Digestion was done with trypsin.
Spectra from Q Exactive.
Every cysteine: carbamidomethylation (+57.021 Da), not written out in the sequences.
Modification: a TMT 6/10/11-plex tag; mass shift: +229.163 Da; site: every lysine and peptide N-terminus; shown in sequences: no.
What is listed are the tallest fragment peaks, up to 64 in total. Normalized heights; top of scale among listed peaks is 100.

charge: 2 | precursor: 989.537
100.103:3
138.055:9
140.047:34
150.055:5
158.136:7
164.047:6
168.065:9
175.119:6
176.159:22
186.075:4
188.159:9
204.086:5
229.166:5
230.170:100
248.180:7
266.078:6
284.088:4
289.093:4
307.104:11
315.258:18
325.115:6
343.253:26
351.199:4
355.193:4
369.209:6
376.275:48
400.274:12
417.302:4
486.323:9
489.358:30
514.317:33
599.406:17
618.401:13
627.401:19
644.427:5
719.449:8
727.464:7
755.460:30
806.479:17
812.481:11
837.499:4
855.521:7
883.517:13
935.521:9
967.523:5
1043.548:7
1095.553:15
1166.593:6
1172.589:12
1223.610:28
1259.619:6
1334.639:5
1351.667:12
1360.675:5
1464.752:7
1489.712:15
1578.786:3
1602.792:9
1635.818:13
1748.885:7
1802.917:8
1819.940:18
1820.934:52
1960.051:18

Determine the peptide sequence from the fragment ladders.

Precursor neutral mass is 1977.059 Da (m/z 989.537, charge state 2+).

Starting from water plus a proton (19.018), the y series reads from the C-terminus:
y1 376.275: +357.257 = K(+229.16)
y2 489.358: +113.083 = L/I
y3 618.401: +129.043 = E
y4 719.449: +101.048 = T
y5 806.479: +87.030 = S
y6 935.521: +129.042 = E
y7 1095.553: +160.032 = C(+57.02)
y8 1166.593: +71.040 = A
y9 1223.610: +57.017 = G
y10 1351.667: +128.057 = Q
y11 1464.752: +113.085 = L/I
y12 1578.786: +114.034 = N
y13 1635.818: +57.032 = G
End of the y ladder to MH+: 342.25 = L/I with the terminal +229.16

b ladder, starting at 1.007 for a proton, read from the N-terminus:
b1 343.253: +342.246 = L/I with the terminal +229.16
b2 400.274: +57.021 = G
b3 514.317: +114.043 = N
b4 627.401: +113.084 = L/I
b5 755.460: +128.059 = Q
b6 812.481: +57.021 = G
b7 883.517: +71.036 = A
b8 1043.548: +160.031 = C(+57.02)
b9 1172.589: +129.041 = E
b10 1259.619: +87.030 = S
b11 1360.675: +101.056 = T
b12 1489.712: +129.037 = E
b13 1602.792: +113.080 = L/I
End of the b ladder to MH+ - H2O: 357.26 = K(+229.16)

The peptide LGNLQGACESTELK is the match, with a theoretical mass of 1977.061 Da. The ladders do not distinguish L from I.

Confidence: 99%
Interpreted peaks: 230.170 whole tag; 289.093 internal GAC; 315.258 a1; 343.253 b1; 376.275 y1; 400.274 b2; 486.323 a3; 489.358 y2; 514.317 b3; 599.406 a4; 618.401 y3; 627.401 b4; 719.449 y4; 727.464 a5; 755.460 b5; 806.479 y5; 812.481 b6; 855.521 a7; 883.517 b7; 935.521 y6; 1043.548 b8; 1095.553 y7; 1166.593 y8; 1172.589 b9; 1223.610 y9; 1259.619 b10; 1334.639 y10-NH3; 1351.667 y10; 1360.675 b11; 1464.752 y11; 1489.712 b12; 1578.786 y12; 1602.792 b13; 1635.818 y13